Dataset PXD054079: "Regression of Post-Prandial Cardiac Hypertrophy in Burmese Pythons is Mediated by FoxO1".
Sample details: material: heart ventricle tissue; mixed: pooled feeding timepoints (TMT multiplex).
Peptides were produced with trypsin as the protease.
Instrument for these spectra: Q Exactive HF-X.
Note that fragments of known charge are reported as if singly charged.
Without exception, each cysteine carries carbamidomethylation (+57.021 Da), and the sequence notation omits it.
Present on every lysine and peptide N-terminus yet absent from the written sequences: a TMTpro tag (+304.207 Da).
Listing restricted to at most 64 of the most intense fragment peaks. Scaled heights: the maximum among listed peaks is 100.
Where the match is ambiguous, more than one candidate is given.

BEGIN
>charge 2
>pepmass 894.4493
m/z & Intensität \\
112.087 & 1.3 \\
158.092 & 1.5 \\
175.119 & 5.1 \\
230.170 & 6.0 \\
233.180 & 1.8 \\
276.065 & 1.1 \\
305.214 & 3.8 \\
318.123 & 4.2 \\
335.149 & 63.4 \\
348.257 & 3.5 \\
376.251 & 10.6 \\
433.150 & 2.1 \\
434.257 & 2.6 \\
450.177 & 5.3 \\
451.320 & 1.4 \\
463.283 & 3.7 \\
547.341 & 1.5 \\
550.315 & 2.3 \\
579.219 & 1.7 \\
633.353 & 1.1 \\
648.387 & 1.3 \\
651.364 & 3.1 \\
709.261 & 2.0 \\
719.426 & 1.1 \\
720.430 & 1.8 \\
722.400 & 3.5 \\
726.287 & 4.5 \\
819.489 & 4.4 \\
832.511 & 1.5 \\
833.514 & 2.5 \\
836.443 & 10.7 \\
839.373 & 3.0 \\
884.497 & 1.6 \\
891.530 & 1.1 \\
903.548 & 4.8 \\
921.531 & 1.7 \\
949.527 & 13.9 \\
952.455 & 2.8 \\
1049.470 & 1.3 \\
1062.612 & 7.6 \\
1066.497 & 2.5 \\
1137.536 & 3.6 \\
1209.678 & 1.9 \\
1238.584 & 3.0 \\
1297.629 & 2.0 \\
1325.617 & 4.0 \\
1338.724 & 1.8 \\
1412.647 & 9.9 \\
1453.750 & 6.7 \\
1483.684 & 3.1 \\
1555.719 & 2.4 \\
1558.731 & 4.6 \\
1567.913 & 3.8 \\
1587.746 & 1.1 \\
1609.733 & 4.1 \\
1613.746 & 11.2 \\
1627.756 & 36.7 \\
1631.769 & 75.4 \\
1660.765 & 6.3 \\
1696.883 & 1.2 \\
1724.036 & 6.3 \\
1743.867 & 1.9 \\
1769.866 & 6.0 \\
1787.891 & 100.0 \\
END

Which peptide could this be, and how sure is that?
ASSTANLIFEDCR, very strong

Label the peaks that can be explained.
1787.891 [p], 335.149 [y2], 949.527 [b7], 836.443 [b6], 376.251 [b1], 1412.647 [y12], 1062.612 [b8], 1453.750 [b11], 450.177 [y3], 175.119 [y1], 726.287 [y5], 318.123 [y2-NH3], 1325.617 [y11], 305.214 [intact tag], 463.283 [b2], 1137.536 [y9], 348.257 [a1], 722.400 [b5], 651.364 [b4], 1238.584 [y10], 839.373 [y6], 952.455 [y7], 1066.497 [y8], 550.315 [b3], 433.150 [y3-NH3], 709.261 [y5-NH3], 1209.678 [b9], 1338.724 [b10], 579.219 [y4], 921.531 [a7], 158.092 [y1-NH3], 1049.470 [y8-NH3], 112.087 [R-NH3 immonium], 633.353 [b4-H2O]

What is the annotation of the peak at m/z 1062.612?
m/z 1062.612 = b8; the first 8 residues (ASSTANLI), charge 1+.